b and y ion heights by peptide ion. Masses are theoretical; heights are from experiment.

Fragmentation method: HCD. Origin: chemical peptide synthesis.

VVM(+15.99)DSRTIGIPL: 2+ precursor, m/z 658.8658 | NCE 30
199.144 <0.03> <b2>
229.155 <1.00> <y2>
488.250 <0.03> <b9^2+>
918.471 <0.02> <b8>
971.552 <0.02> <y9>
975.493 <0.09> <b9>
1088.577 <0.31> <b10>
1118.587 <0.03> <y10>

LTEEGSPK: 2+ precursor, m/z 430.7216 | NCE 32
147.113 <0.09> <y1>
215.139 <0.27> <b2>
244.166 <1.00> <y2>
331.198 <0.09> <y3>
374.180 <0.02> <y7^2+>
388.219 <0.25> <y4>
517.262 <0.35> <y5>
646.304 <0.91> <y6>
747.352 <1.00> <y7>

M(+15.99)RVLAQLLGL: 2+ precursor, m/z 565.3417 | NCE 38
132.102 <0.12> <y1>
189.123 <0.20> <y2>
294.170 <0.11> <b5^2+>
302.207 <0.04> <y3>
304.144 <0.02> <b2>
358.200 <0.11> <b6^2+>
403.212 <0.03> <b3>
414.742 <0.04> <b7^2+>
516.296 <0.16> <b4>
587.333 <0.29> <b5>
715.392 <1.00> <b6>
828.476 <0.53> <b7>
941.560 <0.04> <b8>
998.582 <0.03> <b9>

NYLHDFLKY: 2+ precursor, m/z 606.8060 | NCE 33
182.081 <0.31> <y1>
278.114 <0.56> <b2>
310.176 <0.73> <y2>
391.198 <0.30> <b3>
411.711 <0.16> <y6^2+>
423.260 <0.06> <y3>
468.253 <0.19> <y7^2+>
528.257 <0.21> <b4>
549.785 <0.09> <y8^2+>
570.329 <0.19> <y4>
643.283 <0.65> <b5>
685.356 <0.24> <y5>
790.352 <1.00> <b6>
822.414 <0.61> <y6>
903.436 <0.61> <b7>
935.499 <0.39> <y7>
1031.531 <0.03> <b8>

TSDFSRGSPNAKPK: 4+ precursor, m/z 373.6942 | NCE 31
147.113 <0.12> <y1>
189.087 <0.10> <b2>
222.152 <0.01> <y4^2+>
244.166 <1.00> <y2>
327.700 <0.18> <y6^2+>
347.865 <0.02> <y10^3+>
372.261 <0.09> <y3>
396.888 <0.06> <y11^3+>
399.727 <0.01> <y8^2+>
419.688 <0.01> <b8^2+>
435.230 <0.03> <y12^3+>
443.298 <0.17> <y4>
464.241 <0.01> <y13^3+>
477.778 <0.03> <y9^2+>
521.294 <0.31> <y10^2+>
557.341 <0.16> <y5>
594.828 <0.42> <y11^2+>
652.341 <0.15> <y12^2+>
654.393 <0.11> <y6>

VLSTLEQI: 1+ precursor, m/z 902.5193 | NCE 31
132.102 <0.09> <y1>
213.160 <1.00> <b2>
260.160 <0.74> <y2>
300.192 <0.19> <b3>
389.203 <0.22> <y3>
401.239 <0.71> <b4>
502.287 <0.16> <y4>
514.324 <0.41> <b5>
643.366 <0.28> <b6>
771.425 <0.26> <b7>

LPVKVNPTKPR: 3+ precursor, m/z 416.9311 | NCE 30
175.119 <0.04> <y1>
211.144 <0.11> <b2>
272.172 <0.21> <y2>
299.687 <0.23> <y5^2+>
356.709 <0.09> <y6^2+>
400.267 <0.21> <y3>
406.243 <0.06> <y7^2+>
470.290 <0.89> <y8^2+>
501.314 <0.13> <y4>
519.825 <0.60> <y9^2+>
568.351 <1.00> <y10^2+>
598.367 <0.43> <y5>
651.419 <0.02> <b6>
712.410 <0.34> <y6>
811.478 <0.36> <y7>
939.573 <0.11> <y8>

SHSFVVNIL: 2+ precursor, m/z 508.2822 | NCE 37
132.102 <0.23> <y1>
225.098 <0.64> <b2>
245.186 <0.12> <y2>
312.130 <0.36> <b3>
386.193 <0.11> <b7^2+>
459.199 <0.50> <b4>
558.267 <1.00> <b5>
657.336 <0.39> <b6>
771.378 <0.30> <b7>

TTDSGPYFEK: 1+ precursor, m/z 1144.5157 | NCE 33
147.113 <0.11> <y1>
203.103 <0.06> <b2>
276.155 <0.12> <y2>
423.224 <0.63> <y3>
462.183 <0.13> <b5>
559.236 <0.07> <b6>
586.287 <0.09> <y4>
683.340 <1.00> <y5>
722.299 <0.21> <b7>
740.361 <0.62> <y6>
827.393 <0.91> <y7>
869.368 <0.13> <b8>
942.420 <0.32> <y8>
998.410 <0.09> <b9>
1043.468 <0.09> <y9>

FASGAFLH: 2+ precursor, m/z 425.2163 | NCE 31
156.077 <1.00> <y1>
219.113 <0.31> <b2>
269.161 <0.39> <y2>
306.145 <0.02> <b3>
363.166 <0.20> <b4>
416.229 <0.10> <y3>
434.203 <0.05> <b5>
487.266 <0.06> <y4>
544.288 <0.12> <y5>
631.320 <0.39> <y6>
702.357 <0.14> <y7>

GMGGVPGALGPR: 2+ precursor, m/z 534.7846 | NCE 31
189.069 <0.04> <b2>
246.091 <0.02> <b3>
303.112 <0.07> <b4>
329.193 <0.02> <y3>
334.198 <0.17> <y7^2+>
402.181 <0.05> <b5>
570.336 <0.03> <y6>
667.389 <1.00> <y7>
766.457 <0.02> <y8>
823.478 <0.03> <y9>
880.500 <0.15> <y10>

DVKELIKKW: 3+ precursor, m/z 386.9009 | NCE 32
205.097 <0.27> <y1>
215.103 <0.06> <b2>
287.689 <0.05> <y4^2+>
333.192 <0.41> <y2>
343.198 <0.05> <b3>
344.231 <0.10> <y5^2+>
408.753 <0.09> <y6^2+>
461.287 <0.48> <y3>
472.240 <0.29> <b4>
472.800 <1.00> <y7^2+>
477.803 <0.07> <b8^2+>
522.334 <0.07> <y8^2+>
574.371 <0.15> <y4>
585.324 <0.22> <b5>
687.455 <0.13> <y5>
816.498 <0.16> <y6>

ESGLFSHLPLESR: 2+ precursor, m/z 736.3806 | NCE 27
175.119 <0.09> <y1>
217.082 <0.07> <b2>
262.151 <0.39> <y2>
274.103 <0.11> <b3>
387.187 <0.11> <b4>
426.240 <0.07> <y7^2+>
469.756 <0.15> <y8^2+>
504.278 <0.13> <y4>
541.287 <0.07> <b10^2+>
543.291 <0.31> <y9^2+>
601.330 <1.00> <y5>
628.343 <0.36> <y11^2+>
671.859 <0.13> <y12^2+>
714.414 <0.36> <y6>
758.347 <0.21> <b7>
851.473 <0.28> <y7>
871.431 <0.33> <b8>
938.505 <0.55> <y8>
968.484 <0.19> <b9>
1085.574 <0.45> <y9>
1210.610 <0.18> <b11>
1255.679 <0.11> <y11>

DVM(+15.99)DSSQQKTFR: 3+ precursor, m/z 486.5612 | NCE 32
175.119 <0.26> <y1>
215.103 <0.36> <b2>
322.187 <0.27> <y2>
362.138 <0.08> <b3>
404.227 <0.05> <y6^2+>
423.235 <0.69> <y3>
447.743 <0.29> <y7^2+>
491.259 <0.72> <y8^2+>
548.773 <0.83> <y9^2+>
551.330 <0.45> <y4>
622.290 <1.00> <y10^2+>
679.389 <0.49> <y5>
807.447 <0.25> <y6>
894.479 <0.32> <y7>
981.511 <0.25> <y8>
1096.538 <0.08> <y9>